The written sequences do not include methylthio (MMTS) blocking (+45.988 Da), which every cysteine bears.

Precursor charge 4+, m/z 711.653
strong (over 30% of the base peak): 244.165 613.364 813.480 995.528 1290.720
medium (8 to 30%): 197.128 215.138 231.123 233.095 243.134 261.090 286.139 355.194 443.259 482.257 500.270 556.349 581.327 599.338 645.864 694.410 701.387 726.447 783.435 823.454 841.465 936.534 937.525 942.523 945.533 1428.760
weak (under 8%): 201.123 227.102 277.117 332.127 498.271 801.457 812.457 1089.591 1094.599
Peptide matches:
* EIKEVIELPVKHPELFESLGIAQPK 99%
Mods: none; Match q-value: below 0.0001; Protein's organism: Saccharomyces cerevisiae; Precursor neutral mass: 2842.583 Da
Annotated peaks:
int PV	197.13
int SL	201.12
a2+	215.14
int PE	227.10
b2+	243.13
y2+	244.17
int FE	277.12
y3-NH3+	355.19
y4+	443.26
b4-H2O+	482.26
b4+	500.27
y5+	556.35
b5-H2O+	581.33
b5+	599.34
y6+	613.36
b6-H2O+	694.41
y7+	726.45
b14-H2O++	812.46
y8+	813.48
b7-H2O+	823.45
b7+	841.47
b8-H2O+	936.53
b8-NH3+	937.53
y9+	942.52
y17++	945.53
y10+	1089.59
y13+	1428.76

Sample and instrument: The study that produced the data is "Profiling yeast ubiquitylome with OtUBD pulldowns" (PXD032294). organism=Saccharomyces cerevisiae. Sample details: material: whole cell lysate, affinity pulldown eluate; medium: YPD; time: mid-exponential phase. The protein sample was treated with trypsin for digestion. Instrument used: Q Exactive.